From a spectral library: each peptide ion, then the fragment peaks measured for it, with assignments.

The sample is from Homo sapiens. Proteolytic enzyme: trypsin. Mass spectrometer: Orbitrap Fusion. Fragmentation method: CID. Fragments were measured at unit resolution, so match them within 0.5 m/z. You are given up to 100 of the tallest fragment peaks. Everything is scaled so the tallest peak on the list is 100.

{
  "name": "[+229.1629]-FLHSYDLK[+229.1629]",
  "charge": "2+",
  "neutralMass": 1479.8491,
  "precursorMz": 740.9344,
  "Mz": [270.15,372.23,376.17,389.12,417.18,433.37,489.28,490.34,502.28,505.28,506.15,520.26,528.15,532.69,533.47,535.24,548.33,583.70,599.13,604.25,605.09,606.36,609.71,627.31,640.07,650.38,662.76,671.92,675.42,676.43,679.35,680.35,684.32,691.60,696.27,697.57,703.34,705.34,708.78,714.26,715.32,719.86,720.90,722.63,726.00,728.80,730.09,731.84,734.96,748.68,753.61,764.27,766.55,767.39,768.26,776.39,791.67,805.55,808.68,810.66,813.44,816.45,817.35,818.27,827.41,836.94,839.50,842.44,852.51,854.46,855.64,857.15,857.83,859.26,866.22,866.82,877.50,878.36,879.73,904.48,914.76,917.37,922.75,923.38,932.59,958.39,967.48,976.40,1023.72,1039.41,1054.49,1055.33,1063.92,1064.59,1065.66,1095.53,1105.53,1166.42,1182.55,1211.65],
  "I": [7,3,19,16,13,3,17,7,3,20,3,3,5,48,7,3,7,6,3,23,3,40,4,11,4,14,4,5,5,4,6,7,3,6,4,5,4,4,4,7,3,21,3,4,6,5,6,14,8,3,4,6,5,21,4,5,3,6,5,5,6,3,7,5,5,7,3,3,6,29,4,3,7,6,19,16,6,3,3,6,5,4,5,4,5,4,4,7,4,3,10,5,5,100,7,5,9,4,6,3],
  "label": ["","","y1","","","","y2","","","","","","","","","","","","","y3","y3 M+1","","","b3","","","","","","","","","","","","","","","","b4","b4 M+1","","","","","","","prec-H2O^2","","","","","","y4","y4 M+1","","","","","","","","","","","","","","","y5","y5 M+1","","","","","","b5","b5 M+1","","","","","","","","","","","","","","","","","","","b7","","",""]
}
Conf.: 95%

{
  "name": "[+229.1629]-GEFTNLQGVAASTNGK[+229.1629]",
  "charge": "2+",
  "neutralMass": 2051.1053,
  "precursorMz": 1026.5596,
  "Mz": [416.19,417.11,433.15,547.29,563.22,564.20,648.37,649.27,664.41,665.44,735.34,736.31,764.39,778.36,779.29,794.99,806.37,807.40,842.40,863.41,877.42,878.39,879.51,891.34,892.36,949.57,955.21,957.77,976.51,977.41,980.29,986.20,986.98,988.66,992.33,993.80,995.06,996.10,1000.60,1004.12,1004.91,1009.20,1009.99,1018.16,1019.37,1020.46,1033.55,1034.52,1042.45,1055.34,1073.18,1076.44,1077.44,1090.39,1107.80,1112.11,1113.47,1124.74,1143.77,1144.56,1145.56,1147.57,1148.54,1155.16,1158.24,1159.38,1161.65,1162.55,1166.04,1170.09,1175.57,1176.55,1177.44,1199.84,1246.61,1247.59,1274.68,1275.68,1289.81,1317.61,1318.64,1319.39,1372.94,1388.64,1389.66,1405.57,1489.72,1490.76,1491.73,1619.79,1620.81,1637.73,1695.73,1823.79,1879.77,1880.83,1896.01,1896.93,1897.89,1898.96],
  "I": [14,9,15,10,11,8,11,7,9,6,36,22,7,29,13,8,31,25,11,14,63,33,7,31,31,10,11,10,10,8,6,12,7,7,11,11,7,20,10,8,19,49,9,100,14,13,48,45,8,7,8,19,23,8,10,8,6,9,30,16,20,7,12,7,7,11,24,26,7,7,44,69,6,11,27,40,15,15,8,15,32,9,8,15,20,12,23,24,8,8,12,25,7,7,7,11,16,10,17,19],
  "label": ["b2","","y2","y3","b3","","y4","","b4","","y5","y5 M+1","","b5","b5 M+1","","y6","","","a6","y7","y7 M+1","","b6","","","","","y8","","","","","","","","","","","","","","","","","","y9","","","","","b8","","","","","","","","","","a9","","","","","y10","","","","b9","","","","b10","","y11","y11 M+1","","b11","","","","y12","","","y13","y13 M+1","","b14","","","","","","","","","",""]
}
Conf.: 99%